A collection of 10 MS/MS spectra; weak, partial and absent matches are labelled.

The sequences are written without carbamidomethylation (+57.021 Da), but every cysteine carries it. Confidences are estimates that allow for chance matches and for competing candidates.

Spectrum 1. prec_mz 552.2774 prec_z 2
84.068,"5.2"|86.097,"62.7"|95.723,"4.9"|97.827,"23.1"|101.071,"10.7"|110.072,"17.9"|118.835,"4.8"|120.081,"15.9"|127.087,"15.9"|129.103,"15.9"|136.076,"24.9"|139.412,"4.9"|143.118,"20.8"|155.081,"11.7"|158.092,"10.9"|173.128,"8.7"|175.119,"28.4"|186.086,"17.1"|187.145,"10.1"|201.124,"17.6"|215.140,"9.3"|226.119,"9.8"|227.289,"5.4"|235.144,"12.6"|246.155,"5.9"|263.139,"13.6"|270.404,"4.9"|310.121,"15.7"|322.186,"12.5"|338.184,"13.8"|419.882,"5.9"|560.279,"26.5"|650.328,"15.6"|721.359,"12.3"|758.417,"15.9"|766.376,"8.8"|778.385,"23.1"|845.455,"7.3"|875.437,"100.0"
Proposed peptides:
- DLPGAGPGTYR: very strong
Modified residues: none | Formula: C48H74N14O16 | Precursor neutral mass: 1102.540 Da
Peak assignments: 175.119 is y1+ +R, 338.184 is y2+ +Y, 650.328 is y6+, 721.359 is y7+ +A, 778.385 is y8+ +G, 875.437 is y9+ +P, 766.376 is b9+, 158.092 is y1-NH3+, 201.124 is a2+, 127.087 is int PG-CO, 155.081 is int PG, 186.086 is int GAG, 226.119 is int PGA, 86.097 is imm. L/I, 136.076 is imm. Y

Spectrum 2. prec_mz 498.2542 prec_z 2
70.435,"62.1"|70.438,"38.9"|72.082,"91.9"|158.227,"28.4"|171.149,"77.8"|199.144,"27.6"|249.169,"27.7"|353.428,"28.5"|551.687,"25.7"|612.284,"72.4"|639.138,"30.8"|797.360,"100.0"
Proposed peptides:
- VVNAGGGEHR: weak
Precursor neutral mass: 994.494 Da
Peak assignments: 612.284 is y6+, 797.360 is y8+ +NA, 199.144 is b2+ +VV, 171.149 is a2+, 72.082 is imm. V

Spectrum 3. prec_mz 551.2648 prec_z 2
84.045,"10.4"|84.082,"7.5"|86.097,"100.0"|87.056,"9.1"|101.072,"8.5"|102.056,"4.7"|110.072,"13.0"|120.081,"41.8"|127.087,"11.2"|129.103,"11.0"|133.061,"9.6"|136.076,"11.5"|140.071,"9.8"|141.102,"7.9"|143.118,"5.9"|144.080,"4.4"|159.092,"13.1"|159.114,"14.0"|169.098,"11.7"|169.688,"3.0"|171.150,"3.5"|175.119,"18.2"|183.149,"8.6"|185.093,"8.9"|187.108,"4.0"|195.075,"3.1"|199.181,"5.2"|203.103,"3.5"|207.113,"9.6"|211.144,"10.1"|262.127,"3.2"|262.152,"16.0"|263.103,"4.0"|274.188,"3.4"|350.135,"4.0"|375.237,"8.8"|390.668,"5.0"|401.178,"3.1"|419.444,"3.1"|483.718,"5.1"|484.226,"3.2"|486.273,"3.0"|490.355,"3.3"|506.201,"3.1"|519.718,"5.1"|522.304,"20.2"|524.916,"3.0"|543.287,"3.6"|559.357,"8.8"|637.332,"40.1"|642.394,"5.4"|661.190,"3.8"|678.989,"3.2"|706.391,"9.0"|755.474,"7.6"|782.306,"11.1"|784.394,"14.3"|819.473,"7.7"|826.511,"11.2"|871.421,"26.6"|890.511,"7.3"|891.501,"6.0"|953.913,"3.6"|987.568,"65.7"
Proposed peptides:
- ETSFDFISR: very strong
Modified residues: none | Formula: C49H72N12O17 | Source protein: Type VI secretion system spike protein VgrG1a (vgrG1a, Q9I741) | Precursor neutral mass: 1100.515 Da
Peak assignments: 175.119 is y1+ +R, 262.152 is y2+ +S, 375.237 is y3+ +I, 522.304 is y4+ +F, 637.332 is y5+ +D, 784.394 is y6+ +F, 871.421 is y7+ +S, 102.056 is a1+, 203.103 is a2+, 263.103 is int FD, 350.135 is int SFD, 84.045 is imm. E-H2O, 86.097 is imm. L/I, 120.081 is imm. F

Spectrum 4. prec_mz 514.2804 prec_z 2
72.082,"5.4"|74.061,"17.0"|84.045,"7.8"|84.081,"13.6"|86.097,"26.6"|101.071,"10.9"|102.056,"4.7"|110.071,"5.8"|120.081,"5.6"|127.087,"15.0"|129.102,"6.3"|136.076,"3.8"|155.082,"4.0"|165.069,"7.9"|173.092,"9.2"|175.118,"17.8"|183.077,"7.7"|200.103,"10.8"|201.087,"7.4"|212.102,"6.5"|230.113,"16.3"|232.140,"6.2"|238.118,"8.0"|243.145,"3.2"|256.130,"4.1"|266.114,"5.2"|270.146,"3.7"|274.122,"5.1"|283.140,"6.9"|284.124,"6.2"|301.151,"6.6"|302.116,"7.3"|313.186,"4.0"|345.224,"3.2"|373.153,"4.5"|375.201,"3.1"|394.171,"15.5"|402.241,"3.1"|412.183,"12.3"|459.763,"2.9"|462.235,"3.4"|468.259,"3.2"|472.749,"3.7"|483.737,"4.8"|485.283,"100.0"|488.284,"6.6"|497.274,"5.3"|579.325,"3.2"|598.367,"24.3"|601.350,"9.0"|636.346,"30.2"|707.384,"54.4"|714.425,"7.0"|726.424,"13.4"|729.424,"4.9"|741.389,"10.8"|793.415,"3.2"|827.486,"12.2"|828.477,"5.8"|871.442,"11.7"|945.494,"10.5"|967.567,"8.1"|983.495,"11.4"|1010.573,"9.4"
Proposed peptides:
- EATQIPNVR: very strong
Modified residues: none | Formula: C43H74N14O15 | Precursor neutral mass: 1026.546 Da
Peak assignments: 175.118 is y1+ +R, 485.283 is y4+ +PNV, 243.145 is y4++, 598.367 is y5+ +I, 726.424 is y6+ +Q, 201.087 is b2+ +EA, 468.259 is y4-NH3+, 183.077 is b2-H2O+, 284.124 is b3-H2O+, 412.183 is b4-H2O+, 102.056 is a1+, 173.092 is a2+, 283.140 is int ATQ-H2O, 301.151 is int ATQ, 72.082 is imm. V, 74.061 is imm. T, 84.045 is imm. E-H2O, 86.097 is imm. L/I, 101.071 is imm. Q

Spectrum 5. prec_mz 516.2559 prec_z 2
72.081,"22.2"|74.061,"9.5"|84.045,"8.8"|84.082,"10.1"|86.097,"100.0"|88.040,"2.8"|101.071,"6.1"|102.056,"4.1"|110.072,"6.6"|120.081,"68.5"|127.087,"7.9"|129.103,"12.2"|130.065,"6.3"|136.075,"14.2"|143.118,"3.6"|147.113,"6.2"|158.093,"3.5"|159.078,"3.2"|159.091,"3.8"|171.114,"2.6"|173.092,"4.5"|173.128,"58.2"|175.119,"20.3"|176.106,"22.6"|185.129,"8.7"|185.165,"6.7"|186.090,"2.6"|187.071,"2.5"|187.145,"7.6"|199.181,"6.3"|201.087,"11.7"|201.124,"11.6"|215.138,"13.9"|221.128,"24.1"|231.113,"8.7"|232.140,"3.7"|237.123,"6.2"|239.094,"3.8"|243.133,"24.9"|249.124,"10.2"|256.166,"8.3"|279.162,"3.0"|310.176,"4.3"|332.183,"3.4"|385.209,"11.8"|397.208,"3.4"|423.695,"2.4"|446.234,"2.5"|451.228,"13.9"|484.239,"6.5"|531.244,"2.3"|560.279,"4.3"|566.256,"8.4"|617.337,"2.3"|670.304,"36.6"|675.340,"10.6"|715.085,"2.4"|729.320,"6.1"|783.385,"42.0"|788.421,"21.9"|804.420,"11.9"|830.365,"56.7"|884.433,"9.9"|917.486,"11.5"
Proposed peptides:
- FTLGESSYK: very strong
Modified residues: none | Formula: C47H70N10O16 | Precursor neutral mass: 1030.497 Da
Peak assignments: 147.113 is y1+ +K, 310.176 is y2+ +Y, 397.208 is y3+ +S, 484.239 is y4+ +S, 670.304 is y6+ +GE, 783.385 is y7+ +L, 884.433 is y8+ +T, 249.124 is b2+ +FT, 129.103 is y1-H2O+, 231.113 is b2-H2O+, 221.128 is a2+, 74.061 is imm. T, 84.045 is imm. E-H2O, 84.082 is imm. K-NH3, 86.097 is imm. L/I, 102.056 is imm. E, 120.081 is imm. F, 136.075 is imm. Y

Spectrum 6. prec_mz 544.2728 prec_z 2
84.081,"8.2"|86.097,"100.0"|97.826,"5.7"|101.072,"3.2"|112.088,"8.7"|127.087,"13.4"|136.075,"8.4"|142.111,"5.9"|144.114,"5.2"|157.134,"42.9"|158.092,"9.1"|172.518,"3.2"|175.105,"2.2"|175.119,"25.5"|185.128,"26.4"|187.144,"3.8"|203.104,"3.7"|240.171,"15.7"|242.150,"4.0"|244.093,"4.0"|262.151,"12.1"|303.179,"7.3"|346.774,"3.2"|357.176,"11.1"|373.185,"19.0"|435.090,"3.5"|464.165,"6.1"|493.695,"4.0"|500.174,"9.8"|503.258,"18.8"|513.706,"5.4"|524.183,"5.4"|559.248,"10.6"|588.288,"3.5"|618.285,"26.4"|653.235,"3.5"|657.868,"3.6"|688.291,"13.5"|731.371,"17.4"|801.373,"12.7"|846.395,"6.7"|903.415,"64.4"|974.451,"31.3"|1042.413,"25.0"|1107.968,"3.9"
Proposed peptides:
- LAGDLDAEQR: very strong
Modified residues: none | Formula: C44H74N14O18 | Precursor neutral mass: 1086.531 Da
Peak assignments: 175.119 is y1+ +R, 303.179 is y2+ +Q, 503.258 is y4+ +AE, 618.285 is y5+ +D, 731.371 is y6+ +L, 846.395 is y7+ +D, 903.415 is y8+ +G, 974.451 is y9+ +A, 185.128 is b2+ +LA, 242.150 is b3+ +G, 357.176 is b4+ +D, 158.092 is y1-NH3+, 157.134 is a2+, 244.093 is int AGD, 86.097 is imm. L/I, 101.072 is imm. Q, 112.088 is imm. R-NH3

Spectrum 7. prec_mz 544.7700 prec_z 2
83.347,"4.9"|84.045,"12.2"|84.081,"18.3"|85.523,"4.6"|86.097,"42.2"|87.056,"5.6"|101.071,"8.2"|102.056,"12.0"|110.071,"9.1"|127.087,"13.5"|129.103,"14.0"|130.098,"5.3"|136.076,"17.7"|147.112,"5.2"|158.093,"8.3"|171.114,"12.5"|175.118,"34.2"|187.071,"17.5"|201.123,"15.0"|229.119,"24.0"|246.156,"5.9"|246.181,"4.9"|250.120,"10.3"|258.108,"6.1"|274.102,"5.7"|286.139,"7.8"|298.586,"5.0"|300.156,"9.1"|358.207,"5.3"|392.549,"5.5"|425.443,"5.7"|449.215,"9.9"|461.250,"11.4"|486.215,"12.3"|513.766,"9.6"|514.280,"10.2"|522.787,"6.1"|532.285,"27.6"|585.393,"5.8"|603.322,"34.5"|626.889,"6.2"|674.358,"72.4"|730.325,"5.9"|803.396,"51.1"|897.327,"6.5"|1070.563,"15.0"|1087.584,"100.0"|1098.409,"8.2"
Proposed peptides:
- ADVEAAAQGTR: very strong
Modified residues: none | Formula: C43H73N15O18 | Source protein: Dihydrolipoamide acetyltransferase component of pyruvate dehydrogenase complex (PA3415, Q9HYJ0) | Precursor neutral mass: 1087.525 Da
Peak assignments: 175.118 is y1+ +R, 461.250 is y4+ +QGT, 532.285 is y5+ +A, 603.322 is y6+ +A, 674.358 is y7+ +A, 803.396 is y8+ +E, 187.071 is b2+ +AD, 286.139 is b3+ +V, 486.215 is b5+ +EA, 158.093 is y1-NH3+, 514.280 is y5-H2O+, 300.156 is int VEA, 84.045 is imm. E-H2O, 101.071 is imm. Q, 102.056 is imm. E

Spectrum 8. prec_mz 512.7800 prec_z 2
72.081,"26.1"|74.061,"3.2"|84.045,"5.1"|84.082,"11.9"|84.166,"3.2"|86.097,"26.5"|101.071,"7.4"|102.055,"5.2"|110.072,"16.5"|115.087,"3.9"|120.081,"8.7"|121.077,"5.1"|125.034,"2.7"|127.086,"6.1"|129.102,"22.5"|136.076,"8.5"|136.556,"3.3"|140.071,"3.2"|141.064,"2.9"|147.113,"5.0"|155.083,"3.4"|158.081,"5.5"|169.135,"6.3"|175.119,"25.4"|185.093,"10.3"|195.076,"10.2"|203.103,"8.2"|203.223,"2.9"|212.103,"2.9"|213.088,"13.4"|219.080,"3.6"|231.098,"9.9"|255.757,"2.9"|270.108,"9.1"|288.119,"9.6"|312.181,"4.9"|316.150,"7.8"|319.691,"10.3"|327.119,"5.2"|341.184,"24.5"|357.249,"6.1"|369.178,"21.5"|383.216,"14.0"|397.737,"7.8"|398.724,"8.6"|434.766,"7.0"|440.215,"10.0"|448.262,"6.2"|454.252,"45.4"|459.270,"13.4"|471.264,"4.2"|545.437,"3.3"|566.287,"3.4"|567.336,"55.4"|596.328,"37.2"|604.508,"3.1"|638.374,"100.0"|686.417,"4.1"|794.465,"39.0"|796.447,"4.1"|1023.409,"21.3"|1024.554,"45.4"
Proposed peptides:
- ETGVALAAHR: very strong
Modified residues: none | Formula: C43H73N15O14 | Source protein: N-succinylglutamate 5-semialdehyde dehydrogenase (astD, O50174) | Precursor neutral mass: 1023.545 Da
Peak assignments: 175.119 is y1+ +R, 312.181 is y2+ +H, 383.216 is y3+ +A, 454.252 is y4+ +A, 567.336 is y5+ +L, 638.374 is y6+ +A, 319.691 is y6++, 794.465 is y8+ +GV, 397.737 is y8++, 448.262 is y9++ +T, 231.098 is b2+ +ET, 288.119 is b3+ +G, 213.088 is b2-H2O+, 270.108 is b3-H2O+, 369.178 is b4-H2O+, 440.215 is b5-H2O+, 102.055 is a1+, 203.103 is a2+, 1024.554 is precursor+, 72.081 is imm. V, 74.061 is imm. T, 84.045 is imm. E-H2O, 86.097 is imm. L/I, 110.072 is imm. H

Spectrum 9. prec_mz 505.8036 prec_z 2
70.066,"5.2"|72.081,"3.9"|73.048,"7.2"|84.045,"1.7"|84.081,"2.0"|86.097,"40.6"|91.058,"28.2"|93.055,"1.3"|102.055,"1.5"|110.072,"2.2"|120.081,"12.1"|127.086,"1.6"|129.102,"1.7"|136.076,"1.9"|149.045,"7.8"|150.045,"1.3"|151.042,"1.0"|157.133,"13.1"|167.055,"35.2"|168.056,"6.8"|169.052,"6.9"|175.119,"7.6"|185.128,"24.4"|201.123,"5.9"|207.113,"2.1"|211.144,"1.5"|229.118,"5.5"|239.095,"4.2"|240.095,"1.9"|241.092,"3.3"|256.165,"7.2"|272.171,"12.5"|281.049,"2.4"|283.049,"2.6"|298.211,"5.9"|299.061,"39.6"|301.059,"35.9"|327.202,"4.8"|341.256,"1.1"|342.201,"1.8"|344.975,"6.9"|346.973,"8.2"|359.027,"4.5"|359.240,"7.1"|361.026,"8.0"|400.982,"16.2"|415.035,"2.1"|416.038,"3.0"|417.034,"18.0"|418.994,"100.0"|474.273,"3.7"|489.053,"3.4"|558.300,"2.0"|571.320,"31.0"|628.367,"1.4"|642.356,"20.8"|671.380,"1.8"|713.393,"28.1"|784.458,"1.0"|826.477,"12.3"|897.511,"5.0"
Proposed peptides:
- LALAAPDALR: very strong
Modified residues: none | Formula: C45H79N13O13 | Precursor neutral mass: 1009.593 Da
Peak assignments: 175.119 is y1+ +R, 359.240 is y3+ +AL, 571.320 is y5+ +PD, 642.356 is y6+ +A, 713.393 is y7+ +A, 826.477 is y8+ +L, 897.511 is y9+ +A, 185.128 is b2+ +LA, 298.211 is b3+ +L, 157.133 is a2+, 256.165 is int ALA, 327.202 is int ALAA, 70.066 is imm. P, 86.097 is imm. L/I

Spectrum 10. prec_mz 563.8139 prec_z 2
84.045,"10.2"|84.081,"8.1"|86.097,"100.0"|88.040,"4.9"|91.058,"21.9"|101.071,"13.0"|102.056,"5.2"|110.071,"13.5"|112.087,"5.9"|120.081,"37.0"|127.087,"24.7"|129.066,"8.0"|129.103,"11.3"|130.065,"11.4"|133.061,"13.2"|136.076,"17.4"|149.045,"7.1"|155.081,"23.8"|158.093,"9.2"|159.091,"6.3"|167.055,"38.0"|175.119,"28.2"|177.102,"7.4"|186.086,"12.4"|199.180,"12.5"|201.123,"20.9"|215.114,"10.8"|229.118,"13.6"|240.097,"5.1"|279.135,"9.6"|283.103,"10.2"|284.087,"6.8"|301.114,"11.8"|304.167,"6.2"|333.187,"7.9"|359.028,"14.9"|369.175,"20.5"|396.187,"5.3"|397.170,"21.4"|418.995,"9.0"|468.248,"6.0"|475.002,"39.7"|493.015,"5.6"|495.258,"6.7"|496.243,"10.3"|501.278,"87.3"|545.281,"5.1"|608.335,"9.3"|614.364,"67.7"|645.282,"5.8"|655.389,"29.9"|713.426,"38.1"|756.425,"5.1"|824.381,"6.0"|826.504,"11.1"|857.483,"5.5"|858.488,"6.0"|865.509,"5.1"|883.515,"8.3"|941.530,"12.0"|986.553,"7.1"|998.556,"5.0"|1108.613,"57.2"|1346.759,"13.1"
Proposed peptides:
- QGDLVLPAGTR: very strong
Modified residues: none | Formula: C48H83N15O16 | Precursor neutral mass: 1125.613 Da
Peak assignments: 175.119 is y1+ +R, 333.187 is y3+ +GT, 501.278 is y5+ +PA, 614.364 is y6+ +L, 713.426 is y7+ +V, 826.504 is y8+ +L, 941.530 is y9+ +D, 998.556 is y10+ +G, 186.086 is b2+ +QG, 301.114 is b3+ +D, 283.103 is b3-H2O+, 284.087 is b3-NH3+, 396.187 is b4-H2O+, 397.170 is b4-NH3+, 495.258 is b5-H2O+, 496.243 is b5-NH3+, 608.335 is b6-H2O+, 101.071 is a1+, 158.093 is a2+, 129.066 is int AG, 201.123 is int DL-CO, 229.118 is int DL, 84.045 is imm. Q-NH3, 86.097 is imm. L/I, 88.040 is imm. D, 112.087 is imm. R-NH3

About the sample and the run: The sample material stems from Pseudomonas aeruginosa BWHPSA046. Proteolytic enzyme: trypsin. Acquisition instrument: Q Exactive Plus. Fragments with a clear isotope pattern were recalculated as singly charged ions.